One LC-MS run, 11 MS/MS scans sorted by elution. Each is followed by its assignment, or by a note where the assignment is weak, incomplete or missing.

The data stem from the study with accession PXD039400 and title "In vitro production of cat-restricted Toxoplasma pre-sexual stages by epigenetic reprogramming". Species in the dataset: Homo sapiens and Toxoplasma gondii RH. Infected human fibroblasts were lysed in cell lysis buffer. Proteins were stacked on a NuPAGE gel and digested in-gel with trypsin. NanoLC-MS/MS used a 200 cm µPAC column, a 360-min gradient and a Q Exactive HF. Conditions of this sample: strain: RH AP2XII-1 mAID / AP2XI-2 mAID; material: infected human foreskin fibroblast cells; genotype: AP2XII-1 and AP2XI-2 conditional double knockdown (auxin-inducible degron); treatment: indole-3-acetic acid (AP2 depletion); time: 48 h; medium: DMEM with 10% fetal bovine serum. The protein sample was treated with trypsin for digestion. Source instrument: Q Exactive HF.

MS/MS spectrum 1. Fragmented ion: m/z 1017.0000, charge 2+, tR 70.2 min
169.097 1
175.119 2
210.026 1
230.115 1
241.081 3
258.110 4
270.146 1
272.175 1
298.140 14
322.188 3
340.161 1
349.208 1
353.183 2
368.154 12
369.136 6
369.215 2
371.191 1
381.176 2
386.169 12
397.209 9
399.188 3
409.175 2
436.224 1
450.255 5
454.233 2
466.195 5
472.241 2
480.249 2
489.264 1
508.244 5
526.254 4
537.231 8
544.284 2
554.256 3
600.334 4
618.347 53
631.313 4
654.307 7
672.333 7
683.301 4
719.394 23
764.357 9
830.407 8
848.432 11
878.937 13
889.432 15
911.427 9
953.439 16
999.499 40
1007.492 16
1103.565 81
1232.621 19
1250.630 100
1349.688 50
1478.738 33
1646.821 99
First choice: QEQPAEVFSPAETPATTTK isolated at M+1
Match confidence: 0.99
Matched intensity: 89%; Protein: SNARE associated Golgi protein (BN1205_109440, B9QP69)
Annotated peaks: int(PA) = 169.097, a_2+ = 230.115, b_2-NH3+ = 241.081, b_2+ = 258.110, int(TPA) = 270.146, int(PAE) = 298.140, y_3+ = 349.208, b_3-H2O+ = 368.154, b_3-NH3+ = 369.136, int(TPAT) = 371.191, b_3+ = 386.169, int(PAEV) = 397.209, int(PAET) = 399.188, y_4+ = 450.255, b_4-NH3+ = 466.195, int(PATTT) = 472.241, b_5-NH3+ = 537.231, b_5+ = 554.256, y_6-H2O+ = 600.334, y_6+ = 618.347, int(PAEVFS) = 631.313, b_6+ = 683.301, y_7+ = 719.394, b_7-H2O+ = 764.357, y_8+ = 848.432, y_17-H2O++ = 878.937, b_8-H2O+ = 911.427, y_10-NH3+ = 999.499, p-H2O++ = 1007.492, y_11+ = 1103.565, y_12-H2O+ = 1232.621, y_12+ = 1250.630, y_13+ = 1349.688, y_14+ = 1478.738, y_16+ = 1646.821

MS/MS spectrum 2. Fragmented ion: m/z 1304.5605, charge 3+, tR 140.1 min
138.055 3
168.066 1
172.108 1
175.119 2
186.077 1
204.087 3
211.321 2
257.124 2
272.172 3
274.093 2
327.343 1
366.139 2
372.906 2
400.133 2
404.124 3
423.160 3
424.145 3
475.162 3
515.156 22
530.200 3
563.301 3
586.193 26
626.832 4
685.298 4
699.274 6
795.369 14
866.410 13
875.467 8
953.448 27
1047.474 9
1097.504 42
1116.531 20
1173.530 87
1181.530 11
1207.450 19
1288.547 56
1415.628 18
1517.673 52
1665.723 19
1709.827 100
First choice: QAGC(+57.02)DAIYDEAQAGYGHDPNIFTQN(+0.98)GYSAGSGGAYGAR isolated at M+1
Match confidence: 0.55
Annotated peaks: a_2+ = 172.108, y_1+ = 175.119, b_3+ = 257.124, b_4-NH3+ = 400.133, int(AGC(+57.02)D) = 404.124, b_5-NH3+ = 515.156, b_6-NH3+ = 586.193, b_7-NH3+ = 699.274, y_9+ = 795.369, y_10+ = 866.410, y_11+ = 953.448, y_13+ = 1173.530, y_14+ = 1288.547, y_16+ = 1517.673

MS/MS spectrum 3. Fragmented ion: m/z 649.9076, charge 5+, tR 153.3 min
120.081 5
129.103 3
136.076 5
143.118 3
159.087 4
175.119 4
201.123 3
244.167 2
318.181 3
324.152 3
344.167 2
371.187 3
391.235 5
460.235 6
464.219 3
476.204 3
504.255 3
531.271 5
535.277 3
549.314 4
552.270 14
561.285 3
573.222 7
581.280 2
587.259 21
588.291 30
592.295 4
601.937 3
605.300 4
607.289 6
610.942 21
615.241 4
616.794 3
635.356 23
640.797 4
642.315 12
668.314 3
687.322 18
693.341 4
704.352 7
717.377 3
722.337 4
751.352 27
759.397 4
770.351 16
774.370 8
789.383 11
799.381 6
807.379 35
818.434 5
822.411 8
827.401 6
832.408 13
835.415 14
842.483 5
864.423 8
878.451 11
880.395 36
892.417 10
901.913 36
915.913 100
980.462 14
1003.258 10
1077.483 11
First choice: GREDN(+0.98)GYDRPHAGLYGAPPEIDLYGAGPMR
Match confidence: 0.85
Matched intensity: 46%
Annotated peaks: imm. Y = 136.076, y_1+ = 175.119, int(PPE) = 324.152, y_4+ = 460.235, b_13+++ = 476.204, y_5+ = 531.271, b_5+ = 573.222, b_16+++ = 587.259, y_6+ = 588.291, b_17+++ = 610.942, y_7+ = 751.352, b_14++ = 770.351, y_8+ = 864.423, b_16++ = 880.395, b_17++ = 915.913, b_20++ = 1077.483

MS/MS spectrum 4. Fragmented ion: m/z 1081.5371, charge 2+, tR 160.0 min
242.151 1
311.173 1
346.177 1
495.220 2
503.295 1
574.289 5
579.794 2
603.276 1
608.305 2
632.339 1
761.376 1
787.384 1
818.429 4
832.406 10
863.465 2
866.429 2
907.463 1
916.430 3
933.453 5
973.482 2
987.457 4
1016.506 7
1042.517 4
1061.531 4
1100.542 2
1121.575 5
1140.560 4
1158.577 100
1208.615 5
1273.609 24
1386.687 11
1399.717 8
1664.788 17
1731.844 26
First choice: LQSTPTFLDPQTAEESLQR isolated at M+1
Match confidence: 0.85
Matched intensity: 75%; Protein: Rhoptry kinase family protein ROP19A (TGVEG_242240, V4Z6M1)
Annotated peaks: b_2+ = 242.151, b_3-H2O+ = 311.173, int(PTF) = 346.177, y_4+ = 503.295, int(PTFLD) = 574.289, y_10++ = 579.794, y_5+ = 632.339, y_6+ = 761.376, y_7+ = 832.406, y_15++ = 866.429, y_8-NH3+ = 916.430, y_8+ = 933.453, y_9+ = 1061.531, b_10+ = 1100.542, y_10-H2O+ = 1140.560, y_10+ = 1158.577, y_11+ = 1273.609, y_12+ = 1386.687, y_15+ = 1731.844

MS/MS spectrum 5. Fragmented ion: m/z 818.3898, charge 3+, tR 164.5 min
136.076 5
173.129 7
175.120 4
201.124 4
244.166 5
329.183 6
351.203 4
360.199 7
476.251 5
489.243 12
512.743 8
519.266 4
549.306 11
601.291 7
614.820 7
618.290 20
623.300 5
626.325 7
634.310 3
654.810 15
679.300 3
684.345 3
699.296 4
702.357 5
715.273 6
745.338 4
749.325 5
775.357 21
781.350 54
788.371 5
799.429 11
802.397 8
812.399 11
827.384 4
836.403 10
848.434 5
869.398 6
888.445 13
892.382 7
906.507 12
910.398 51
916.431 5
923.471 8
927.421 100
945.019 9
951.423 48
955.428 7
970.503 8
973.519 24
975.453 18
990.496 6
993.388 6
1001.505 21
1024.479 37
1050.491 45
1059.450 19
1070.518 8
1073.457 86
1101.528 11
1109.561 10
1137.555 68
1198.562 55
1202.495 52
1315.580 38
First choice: LVFHEADDPILEYEYEEGQR isolated at M+1
Match confidence: 0.99
Matched intensity: 55%
Annotated peaks: imm. Y = 136.076, y_1+ = 175.120, y_3+ = 360.199, y_4+ = 489.243, b_9++ = 512.743, y_5+ = 618.290, b_5+ = 626.325, y_6+ = 781.350, b_7+ = 812.399, b_14-H2O++ = 827.384, b_14++ = 836.403, y_14-H2O++ = 869.398, y_7-H2O+ = 892.382, y_7+ = 910.398, b_8+ = 927.421, b_9+ = 1024.479, y_8+ = 1073.457, a_10+ = 1109.561, b_10+ = 1137.555, y_9+ = 1202.495, y_10+ = 1315.580

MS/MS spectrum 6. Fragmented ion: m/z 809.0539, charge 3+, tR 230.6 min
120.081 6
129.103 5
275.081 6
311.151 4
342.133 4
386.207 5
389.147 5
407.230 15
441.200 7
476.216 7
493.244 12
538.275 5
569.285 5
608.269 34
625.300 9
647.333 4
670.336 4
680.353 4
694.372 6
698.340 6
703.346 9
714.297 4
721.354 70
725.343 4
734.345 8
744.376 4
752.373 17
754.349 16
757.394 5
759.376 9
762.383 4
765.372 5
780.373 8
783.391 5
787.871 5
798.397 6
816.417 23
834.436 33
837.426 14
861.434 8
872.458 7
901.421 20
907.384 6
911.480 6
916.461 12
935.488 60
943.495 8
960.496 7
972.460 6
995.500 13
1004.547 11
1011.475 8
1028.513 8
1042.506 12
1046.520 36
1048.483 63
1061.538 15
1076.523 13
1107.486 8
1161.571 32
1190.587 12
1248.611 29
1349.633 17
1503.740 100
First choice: NC(+57.02)DGFSIKPEDVQTILDW(+31.99)QK
Match confidence: 0.40
Annotated peaks: imm. F = 120.081, y_1-H2O+ = 129.103, b_2+ = 275.081, int(PED) = 342.133, int(PEDV) = 441.200, y_3-NH3+ = 476.216, y_3+ = 493.244, y_4+ = 608.269, y_5-H2O+ = 703.346, y_5+ = 721.354, y_12++ = 752.373, y_13++ = 816.417, y_6+ = 834.436, y_7+ = 935.488, y_8-NH3+ = 1046.520, y_12+ = 1503.740

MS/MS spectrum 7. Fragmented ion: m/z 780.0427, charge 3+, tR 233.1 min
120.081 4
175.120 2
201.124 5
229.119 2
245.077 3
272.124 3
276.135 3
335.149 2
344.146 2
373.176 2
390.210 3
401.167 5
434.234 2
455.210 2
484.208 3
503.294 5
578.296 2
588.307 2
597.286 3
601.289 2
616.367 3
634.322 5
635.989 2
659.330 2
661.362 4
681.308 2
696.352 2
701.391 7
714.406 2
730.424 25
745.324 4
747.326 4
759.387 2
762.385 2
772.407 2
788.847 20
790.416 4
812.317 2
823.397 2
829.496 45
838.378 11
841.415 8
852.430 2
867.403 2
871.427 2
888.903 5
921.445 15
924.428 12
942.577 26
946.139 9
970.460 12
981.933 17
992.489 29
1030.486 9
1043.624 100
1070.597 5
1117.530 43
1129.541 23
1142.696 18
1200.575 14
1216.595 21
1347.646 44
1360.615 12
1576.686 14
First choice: AGFVMGEGAGIMVFETEEHAVR isolated at M+1
Match confidence: 0.90
Matched intensity: 22%; Protein: Nodulation protein E (BN1205_014190, A0A0F7UNF6)
Annotated peaks: imm. F = 120.081, y_1+ = 175.120, b_3+ = 276.135, y_13++ = 759.387, y_15++ = 823.397, y_7+ = 841.415, y_8+ = 970.460, y_9+ = 1117.530, y_10+ = 1216.595, y_11+ = 1347.646

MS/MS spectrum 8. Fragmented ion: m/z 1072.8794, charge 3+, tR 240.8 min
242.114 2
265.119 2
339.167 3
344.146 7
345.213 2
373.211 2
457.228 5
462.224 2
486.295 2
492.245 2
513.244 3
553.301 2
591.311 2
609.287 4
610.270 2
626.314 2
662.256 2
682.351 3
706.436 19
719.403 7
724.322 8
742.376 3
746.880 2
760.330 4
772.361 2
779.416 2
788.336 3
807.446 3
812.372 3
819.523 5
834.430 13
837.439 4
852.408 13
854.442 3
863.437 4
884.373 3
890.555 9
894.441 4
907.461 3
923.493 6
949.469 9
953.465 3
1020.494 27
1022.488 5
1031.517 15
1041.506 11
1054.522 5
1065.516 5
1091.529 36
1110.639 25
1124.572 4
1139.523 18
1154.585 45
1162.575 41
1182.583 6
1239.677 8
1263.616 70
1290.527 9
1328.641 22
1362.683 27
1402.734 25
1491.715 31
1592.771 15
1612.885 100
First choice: GSSPVTIHDFLPSATLTEVTAAADDKVSETR isolated at M+1
Match confidence: 0.99
Matched intensity: 51%; Protein: SAG-related sequence SRS22A (TGRH88_032100, A0A7J6K982)
Annotated peaks: int(SATL) = 373.211, y_4+ = 492.245, int(IHDF) = 513.244, y_5+ = 591.311, b_12++ = 626.314, y_6+ = 719.403, b_15-H2O++ = 746.880, b_8+ = 779.416, y_7+ = 834.430, b_9+ = 894.441, y_8+ = 949.469, y_9+ = 1020.494, y_20++ = 1031.517, b_10+ = 1041.506, y_10+ = 1091.529, b_11+ = 1154.585, y_11+ = 1162.575, b_24-H2O++ = 1182.583, y_12+ = 1263.616, y_13+ = 1362.683, y_14+ = 1491.715, y_15+ = 1592.771

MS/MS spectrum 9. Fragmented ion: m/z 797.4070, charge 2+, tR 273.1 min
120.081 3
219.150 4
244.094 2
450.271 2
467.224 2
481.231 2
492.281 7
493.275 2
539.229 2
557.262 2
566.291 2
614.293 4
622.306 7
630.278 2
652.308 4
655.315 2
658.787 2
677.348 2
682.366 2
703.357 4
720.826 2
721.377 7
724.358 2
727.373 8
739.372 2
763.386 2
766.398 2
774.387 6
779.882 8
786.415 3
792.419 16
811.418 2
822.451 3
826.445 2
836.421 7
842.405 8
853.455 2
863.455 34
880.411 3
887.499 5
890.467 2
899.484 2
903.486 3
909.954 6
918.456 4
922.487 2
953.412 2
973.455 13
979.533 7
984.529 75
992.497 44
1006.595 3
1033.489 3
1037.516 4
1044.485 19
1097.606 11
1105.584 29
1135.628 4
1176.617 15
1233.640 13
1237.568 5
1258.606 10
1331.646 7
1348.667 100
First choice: FVNGALEAAVNFWR
Match confidence: 0.90
Matched intensity: 30%; Protein: Glucosephosphate-mutase GPM2 (BN1205_009980, B9PVD0)
Annotated peaks: imm. F = 120.081, a_2+ = 219.150, y_4+ = 622.306, y_5+ = 721.377, y_6+ = 792.419, y_7+ = 863.455, y_8+ = 992.497, y_9+ = 1105.584, y_10+ = 1176.617, b_12+ = 1233.640

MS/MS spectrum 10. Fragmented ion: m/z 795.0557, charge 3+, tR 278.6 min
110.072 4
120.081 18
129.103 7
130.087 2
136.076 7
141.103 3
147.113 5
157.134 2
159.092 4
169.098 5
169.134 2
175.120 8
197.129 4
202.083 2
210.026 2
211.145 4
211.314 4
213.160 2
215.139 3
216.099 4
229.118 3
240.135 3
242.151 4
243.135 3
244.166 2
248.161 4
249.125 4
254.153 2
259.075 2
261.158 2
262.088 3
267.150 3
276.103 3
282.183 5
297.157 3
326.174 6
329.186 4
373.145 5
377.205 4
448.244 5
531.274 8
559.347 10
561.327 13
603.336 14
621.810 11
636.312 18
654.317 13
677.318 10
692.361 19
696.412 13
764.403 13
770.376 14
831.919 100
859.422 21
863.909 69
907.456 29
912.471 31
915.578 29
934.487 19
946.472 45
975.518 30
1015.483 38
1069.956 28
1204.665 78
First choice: KPALLDDM(+15.99)DLEAFSQMLAETK isolated at M+1
Match confidence: 0.85
Matched intensity: 18%; Protein: Transcription elongation factor SPT6 (BN1205_092990, B6K9Y2)
Annotated peaks: imm. F = 120.081, y_1-H2O+ = 129.103, y_1-NH3+ = 130.087, y_1+ = 147.113, b_4-NH3++ = 197.129, y_2+ = 248.161, y_3+ = 377.205, y_4+ = 448.244, y_5+ = 561.327, y_6+ = 692.361, y_8+ = 907.456, b_9+ = 1015.483

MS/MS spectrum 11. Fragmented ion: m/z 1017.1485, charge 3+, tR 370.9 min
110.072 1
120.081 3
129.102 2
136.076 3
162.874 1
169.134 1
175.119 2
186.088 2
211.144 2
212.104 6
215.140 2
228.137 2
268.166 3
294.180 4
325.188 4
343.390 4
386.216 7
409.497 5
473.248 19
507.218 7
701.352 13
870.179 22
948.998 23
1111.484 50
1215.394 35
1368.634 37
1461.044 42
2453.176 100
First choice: DTFLDIHSFQ(+0.98)TLVYSGLSC(+57.02)YLDSGPGR
Match confidence: 0.35
Not ruled out: DTFLDIHSFQTLVYSGLSC(+57.02)YLDSGPGR isolated at M+1, 0.25
The 1 Da shift has two readings: isotope or deamidation.
Annotated peaks under the best match: imm. H = 110.072, imm. F = 120.081, imm. Y = 136.076, y_1+ = 175.119, int(GPG) = 212.104, y_4+ = 386.216, y_5+ = 473.248, y_7+ = 701.352, y_10+ = 1111.484, y_13+ = 1368.634